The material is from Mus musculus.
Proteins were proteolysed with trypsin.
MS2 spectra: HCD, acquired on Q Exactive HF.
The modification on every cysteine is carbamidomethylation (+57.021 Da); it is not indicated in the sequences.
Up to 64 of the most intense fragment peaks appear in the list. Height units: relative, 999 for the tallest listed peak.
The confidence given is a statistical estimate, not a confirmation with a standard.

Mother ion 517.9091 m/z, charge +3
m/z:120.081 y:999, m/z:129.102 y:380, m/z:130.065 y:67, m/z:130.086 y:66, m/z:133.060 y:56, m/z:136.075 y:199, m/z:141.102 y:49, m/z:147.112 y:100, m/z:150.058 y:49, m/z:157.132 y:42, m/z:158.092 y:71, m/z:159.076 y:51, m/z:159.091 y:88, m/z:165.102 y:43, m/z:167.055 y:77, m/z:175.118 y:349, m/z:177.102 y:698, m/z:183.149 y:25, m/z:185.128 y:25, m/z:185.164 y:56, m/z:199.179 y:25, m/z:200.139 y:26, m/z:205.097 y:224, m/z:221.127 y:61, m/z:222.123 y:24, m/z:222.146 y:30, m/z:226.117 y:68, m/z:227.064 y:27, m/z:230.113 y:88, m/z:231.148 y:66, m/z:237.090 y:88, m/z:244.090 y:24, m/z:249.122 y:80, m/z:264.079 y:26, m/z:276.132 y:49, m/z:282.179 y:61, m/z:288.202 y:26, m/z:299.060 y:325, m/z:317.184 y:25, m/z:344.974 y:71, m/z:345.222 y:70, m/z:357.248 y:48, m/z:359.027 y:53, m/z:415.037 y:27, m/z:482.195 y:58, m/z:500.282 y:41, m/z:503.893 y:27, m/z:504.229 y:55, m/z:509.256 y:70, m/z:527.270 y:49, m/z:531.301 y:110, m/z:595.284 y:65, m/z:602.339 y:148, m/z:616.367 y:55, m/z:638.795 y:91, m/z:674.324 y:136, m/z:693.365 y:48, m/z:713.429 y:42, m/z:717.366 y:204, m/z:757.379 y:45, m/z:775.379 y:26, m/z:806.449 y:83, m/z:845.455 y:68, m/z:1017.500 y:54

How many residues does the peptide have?
Length: 15 residues.

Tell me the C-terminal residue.
R = arginine.

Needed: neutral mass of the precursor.
Applying (m/z − 1.00728) × 3 yields 1550.705 Da.

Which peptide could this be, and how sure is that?
GFASGDGDKDAWAVR, confident

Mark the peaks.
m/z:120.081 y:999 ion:Imm-F, m/z:129.102 y:380 ion:n/a, m/z:130.065 y:67 ion:n/a, m/z:130.086 y:66 ion:n/a, m/z:133.060 y:56 ion:n/a, m/z:136.075 y:199 ion:n/a, m/z:141.102 y:49 ion:n/a, m/z:147.112 y:100 ion:n/a, m/z:150.058 y:49 ion:n/a, m/z:157.132 y:42 ion:n/a, m/z:158.092 y:71 ion:y1-NH3, m/z:159.076 y:51 ion:internal AS, m/z:159.091 y:88 ion:Imm-W, m/z:165.102 y:43 ion:n/a, m/z:167.055 y:77 ion:n/a, m/z:175.118 y:349 ion:y1, m/z:177.102 y:698 ion:a2, m/z:183.149 y:25 ion:n/a, m/z:185.128 y:25 ion:n/a, m/z:185.164 y:56 ion:n/a, m/z:199.179 y:25 ion:n/a, m/z:200.139 y:26 ion:n/a, m/z:205.097 y:224 ion:b2, m/z:221.127 y:61 ion:n/a, m/z:222.123 y:24 ion:n/a, m/z:222.146 y:30 ion:n/a, m/z:226.117 y:68 ion:n/a, m/z:227.064 y:27 ion:n/a, m/z:230.113 y:88 ion:n/a, m/z:231.148 y:66 ion:n/a, m/z:237.090 y:88 ion:n/a, m/z:244.090 y:24 ion:n/a, m/z:249.122 y:80 ion:n/a, m/z:264.079 y:26 ion:n/a, m/z:276.132 y:49 ion:b3, m/z:282.179 y:61 ion:n/a, m/z:288.202 y:26 ion:n/a, m/z:299.060 y:325 ion:n/a, m/z:317.184 y:25 ion:n/a, m/z:344.974 y:71 ion:n/a, m/z:345.222 y:70 ion:y3, m/z:357.248 y:48 ion:n/a, m/z:359.027 y:53 ion:n/a, m/z:415.037 y:27 ion:n/a, m/z:482.195 y:58 ion:n/a, m/z:500.282 y:41 ion:n/a, m/z:503.893 y:27 ion:n/a, m/z:504.229 y:55 ion:n/a, m/z:509.256 y:70 ion:y9(2+), m/z:527.270 y:49 ion:n/a, m/z:531.301 y:110 ion:y4, m/z:595.284 y:65 ion:y11(2+), m/z:602.339 y:148 ion:y5, m/z:616.367 y:55 ion:n/a, m/z:638.795 y:91 ion:y12(2+), m/z:674.324 y:136 ion:y13(2+), m/z:693.365 y:48 ion:n/a, m/z:713.429 y:42 ion:n/a, m/z:717.366 y:204 ion:y6, m/z:757.379 y:45 ion:n/a, m/z:775.379 y:26 ion:n/a, m/z:806.449 y:83 ion:n/a, m/z:845.455 y:68 ion:y7, m/z:1017.500 y:54 ion:y9

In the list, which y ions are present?
y1, y3, y4, y5, y6, y7, y9, y11, y12 and y13.

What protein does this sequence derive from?
Aspartate aminotransferase, mitochondrial (Got2, P05202), residues 248 to 262.

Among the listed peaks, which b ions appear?
b2 and b3.

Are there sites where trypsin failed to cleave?
1, C-terminal to K9.